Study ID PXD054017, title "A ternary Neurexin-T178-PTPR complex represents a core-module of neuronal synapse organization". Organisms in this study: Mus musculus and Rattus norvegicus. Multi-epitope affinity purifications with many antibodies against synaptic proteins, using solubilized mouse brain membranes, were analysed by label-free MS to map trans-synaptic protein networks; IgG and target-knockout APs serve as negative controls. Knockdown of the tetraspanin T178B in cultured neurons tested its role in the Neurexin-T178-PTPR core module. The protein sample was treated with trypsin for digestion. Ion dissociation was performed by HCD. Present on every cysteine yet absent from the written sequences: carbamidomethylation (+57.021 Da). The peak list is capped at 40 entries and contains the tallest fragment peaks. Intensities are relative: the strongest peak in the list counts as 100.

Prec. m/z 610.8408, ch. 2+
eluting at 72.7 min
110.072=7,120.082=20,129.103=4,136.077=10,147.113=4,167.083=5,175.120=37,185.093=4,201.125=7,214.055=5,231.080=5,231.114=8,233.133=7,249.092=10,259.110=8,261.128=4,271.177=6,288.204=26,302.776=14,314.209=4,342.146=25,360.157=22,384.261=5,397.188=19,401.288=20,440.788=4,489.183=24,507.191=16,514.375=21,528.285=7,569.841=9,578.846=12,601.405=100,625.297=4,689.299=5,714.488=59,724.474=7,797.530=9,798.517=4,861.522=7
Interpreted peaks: 175.120 [y1 +R], 288.204 [y2 +I], 401.288 [y3 +I], 514.375 [y4 +L], 601.405 [y5 +S], 714.488 [y6 +I], 861.522 [y7 +M[Oxidation]], 259.110 [b2 +[Gln->pyro-Glu]-QF], 360.157 [b3 +T], 507.191 [b4 +M[Oxidation]], 271.177 [y2-NH3], 384.261 [y3-NH3], 797.530 [y7-CH4SO], 342.146 [b3-H2O], 489.183 [b4-H2O], 689.299 [b6-H2O], 231.114 [a2], 578.846 [p-CH4SO²⁺], 201.125 [int(IS)], 231.080 [int(TM[Oxidation]-H2O)], 233.133 [int(M[Oxidation]I-CO)], 249.092 [int(TM[Oxidation])], 261.128 [int(M[Oxidation]I)], 314.209 [int(ISL)], 120.082 [immonium F]
Proposed peptide: [Gln->pyro-Glu]-QFTM[Oxidation]ISLIIR - high
Modifications: cyclisation to pyroglutamate on the N-terminus and oxidation on M4; Precursor mass error: +2.9 ppm; From protein: RCG46046 (Astn1, A6ID38); Taxon: Rattus norvegicus; Observed mass: 1219.667 Da